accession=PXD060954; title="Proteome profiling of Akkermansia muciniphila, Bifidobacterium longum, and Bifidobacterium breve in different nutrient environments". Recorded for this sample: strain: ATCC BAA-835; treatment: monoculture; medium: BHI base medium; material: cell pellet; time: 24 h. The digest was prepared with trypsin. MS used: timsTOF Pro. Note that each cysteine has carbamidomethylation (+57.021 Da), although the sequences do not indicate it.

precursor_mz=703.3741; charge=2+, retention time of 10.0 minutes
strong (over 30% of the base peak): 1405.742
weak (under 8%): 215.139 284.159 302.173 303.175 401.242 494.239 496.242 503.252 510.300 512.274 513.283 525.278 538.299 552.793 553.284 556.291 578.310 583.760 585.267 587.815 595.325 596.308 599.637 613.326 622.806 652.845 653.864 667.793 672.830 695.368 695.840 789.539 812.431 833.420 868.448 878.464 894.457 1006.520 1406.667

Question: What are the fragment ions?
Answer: 512.274 (y5) | 613.326 (y6 +T) | 868.448 (y9 +GPT) | 503.252 (y10++ +H) | 552.793 (y11++ +V) | 596.308 (y12++ +S) | 652.845 (y13++ +I) | 215.139 (b2 +TI) | 302.173 (b3 +S) | 401.242 (b4 +V) | 538.299 (b5 +H) | 595.325 (b6 +G) | 894.457 (b9 +PTT) | 284.159 (b3-H2O) | 510.300 (a5) | 1405.742 (prec)

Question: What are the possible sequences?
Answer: TISVHGPTTPGPNK, 99%